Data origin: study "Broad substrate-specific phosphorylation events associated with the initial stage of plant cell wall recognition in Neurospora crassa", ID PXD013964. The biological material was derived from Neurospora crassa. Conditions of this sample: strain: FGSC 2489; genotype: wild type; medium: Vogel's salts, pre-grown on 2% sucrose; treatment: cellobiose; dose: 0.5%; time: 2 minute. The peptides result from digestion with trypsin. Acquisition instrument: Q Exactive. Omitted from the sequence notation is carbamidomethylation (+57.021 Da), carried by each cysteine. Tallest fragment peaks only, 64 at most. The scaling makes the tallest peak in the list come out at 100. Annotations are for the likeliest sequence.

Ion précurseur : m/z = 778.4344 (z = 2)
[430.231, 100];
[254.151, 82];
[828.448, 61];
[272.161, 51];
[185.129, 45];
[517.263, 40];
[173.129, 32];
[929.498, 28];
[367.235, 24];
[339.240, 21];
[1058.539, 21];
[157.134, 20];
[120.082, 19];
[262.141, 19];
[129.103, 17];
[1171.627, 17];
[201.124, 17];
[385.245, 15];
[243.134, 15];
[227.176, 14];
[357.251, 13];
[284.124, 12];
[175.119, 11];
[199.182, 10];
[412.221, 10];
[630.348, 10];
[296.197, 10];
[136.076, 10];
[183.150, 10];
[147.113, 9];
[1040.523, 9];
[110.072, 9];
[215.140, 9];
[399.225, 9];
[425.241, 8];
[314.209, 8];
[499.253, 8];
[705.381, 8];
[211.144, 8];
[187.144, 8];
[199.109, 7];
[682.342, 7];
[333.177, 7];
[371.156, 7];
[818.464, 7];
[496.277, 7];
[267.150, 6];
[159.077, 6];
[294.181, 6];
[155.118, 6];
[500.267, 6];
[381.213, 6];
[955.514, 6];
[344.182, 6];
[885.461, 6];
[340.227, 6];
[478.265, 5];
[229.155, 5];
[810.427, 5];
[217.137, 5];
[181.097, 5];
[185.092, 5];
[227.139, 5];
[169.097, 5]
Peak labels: 147.113 y1; 262.141 y2; 333.177 y3; 430.231 y4; 517.263 y5; 630.348 y6; 828.448 y8; 929.498 y9; 1058.539 y10; 1171.627 y11; 185.129 b2; 272.161 b3; 385.245 b4; 129.103 y1-H2O; 412.221 y4-H2O; 499.253 y5-H2O; 1040.523 y10-H2O; 254.151 b3-H2O; 367.235 b4-H2O; 157.134 a2; 357.251 a4; 159.077 int. AS; 169.097 int. PA; 173.129 int. SI-CO; 181.097 int. TP-H2O; 185.092 int. SP; 187.144 int. TL-CO; 199.109 int. TP; 199.182 int. IL-CO; 201.124 int. SI; 215.140 int. TL; 227.176 int. IL; 243.134 int. LE; 284.124 int. PAD; 296.197 int. SIL-H2O; 314.209 int. SIL; 344.182 int. LET; 371.156 int. SPAD; 399.225 int. PTLS; 496.277 int. PTLSP
Putative peptide: LASILETPTLSPADK
Confidence: 99%
Could also be: n/a
Molecular formula: C69H118N16O24
Mass error: +2.4 ppm
Explained intensity: 81%
Cleavages seen: 12 of 14
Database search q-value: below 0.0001
Observed mass: 1554.854 Da